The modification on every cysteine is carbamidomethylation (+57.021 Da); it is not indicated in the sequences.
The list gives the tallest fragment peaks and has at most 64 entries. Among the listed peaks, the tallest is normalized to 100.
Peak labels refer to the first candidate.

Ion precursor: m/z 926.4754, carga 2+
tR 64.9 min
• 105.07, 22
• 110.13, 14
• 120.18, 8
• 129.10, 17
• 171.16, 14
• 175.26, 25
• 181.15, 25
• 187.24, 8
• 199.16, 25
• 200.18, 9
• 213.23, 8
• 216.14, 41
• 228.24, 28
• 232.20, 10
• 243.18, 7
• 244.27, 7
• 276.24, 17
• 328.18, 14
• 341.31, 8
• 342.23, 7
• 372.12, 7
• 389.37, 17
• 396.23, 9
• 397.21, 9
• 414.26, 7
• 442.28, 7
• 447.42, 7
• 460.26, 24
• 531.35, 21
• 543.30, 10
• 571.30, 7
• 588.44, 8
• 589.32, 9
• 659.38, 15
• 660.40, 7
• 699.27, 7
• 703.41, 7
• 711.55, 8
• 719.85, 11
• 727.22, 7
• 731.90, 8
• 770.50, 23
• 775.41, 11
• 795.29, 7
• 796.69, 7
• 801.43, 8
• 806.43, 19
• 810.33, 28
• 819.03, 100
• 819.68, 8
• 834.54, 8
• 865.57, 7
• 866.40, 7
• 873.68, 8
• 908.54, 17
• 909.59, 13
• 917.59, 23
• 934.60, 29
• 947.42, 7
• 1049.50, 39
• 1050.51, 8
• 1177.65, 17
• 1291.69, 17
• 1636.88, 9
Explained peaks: 175.26 y1, 276.24 y2, 389.37 y3, 460.26 y4, 531.35 y5, 659.38 y6, 806.43 y7, 934.60 y8, 1049.50 y9, 1177.65 y10, 589.32 y10²⁺, 1291.69 y11, 719.85 y12²⁺, 770.50 y13²⁺, 1636.88 y14, 819.03 y14²⁺, 216.14 b2, 414.26 b4, 372.12 y3-NH3, 442.28 y4-H2O, 199.16 b2-NH3, 396.23 b4-H2O, 397.21 b4-NH3, 543.30 b5-H2O, 775.41 a7, 917.59 prec-H2O²⁺, 120.18 imm F, 660.40 y6 13C, 1050.51 y9 13C
Top candidate: SQPTFNKDQFQAALTR, probability 0.99
PTMs: none | Precursor mass error: +4.7 ppm | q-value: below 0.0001 | Observed mass: 1850.936 Da | Order not shown by the fragments: S1-Q2

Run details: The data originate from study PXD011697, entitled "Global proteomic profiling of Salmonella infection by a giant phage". Taxonomy: Salmonella phage SPN3US. Recorded for this sample: material: cells; medium: M9CA medium with glucose. Proteins were digested with trypsin. Instrument | Orbitrap Fusion Lumos. MS2 resolution: low (0.5 m/z tolerance).